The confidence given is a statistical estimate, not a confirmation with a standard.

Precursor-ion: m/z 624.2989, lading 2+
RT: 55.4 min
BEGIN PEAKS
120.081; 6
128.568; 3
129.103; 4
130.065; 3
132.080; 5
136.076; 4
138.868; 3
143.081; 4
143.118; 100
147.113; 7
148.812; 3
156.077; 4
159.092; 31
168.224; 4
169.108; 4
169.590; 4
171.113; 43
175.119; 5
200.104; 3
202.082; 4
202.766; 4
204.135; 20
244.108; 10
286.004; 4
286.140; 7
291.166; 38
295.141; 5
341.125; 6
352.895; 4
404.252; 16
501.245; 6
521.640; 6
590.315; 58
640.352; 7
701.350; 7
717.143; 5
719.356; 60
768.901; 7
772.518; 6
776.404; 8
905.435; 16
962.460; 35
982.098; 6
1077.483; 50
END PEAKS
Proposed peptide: GIDGWEGEISGK
Match confidence: confident, 99%
PTMs: none | Chemical formula: C54H82N14O20 | Monoisotopic mass: 1246.5830 Da | Matched intensity: 79% | Backbone bonds with an ion: 9 of 11 | Organism: Candidatus Thiodictyon | Measured neutral mass: 1246.583 Da
Fragment assignments: 129.103 -> y(1)-H2O, 143.118 -> a(2), 147.113 -> y(1), 159.092 -> immonium W, 171.113 -> b(2), 204.135 -> y(2), 244.108 -> int GW, 286.140 -> b(3), 291.166 -> y(3), 404.252 -> y(4), 590.315 -> y(6), 701.350 -> y(7)-H2O, 719.356 -> y(7), 905.435 -> y(8), 962.460 -> y(9), 1077.483 -> y(10)

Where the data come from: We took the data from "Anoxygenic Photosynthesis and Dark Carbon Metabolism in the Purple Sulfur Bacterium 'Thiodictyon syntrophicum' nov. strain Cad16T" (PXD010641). Sampled organism(s): Candidatus Thiodictyon syntrophicum str. Cad16. Conditions of this sample: strain: Cad16T; genome: GCA_002813775.1; material: cells from in situ dialysis bag culture; medium: autotrophic Pfennig's medium II; setting: Lake Cadagno chemocline, in situ. Proteolysis was carried out with trypsin. Acquisition details: instrument Q Exactive, fragmentation HCD.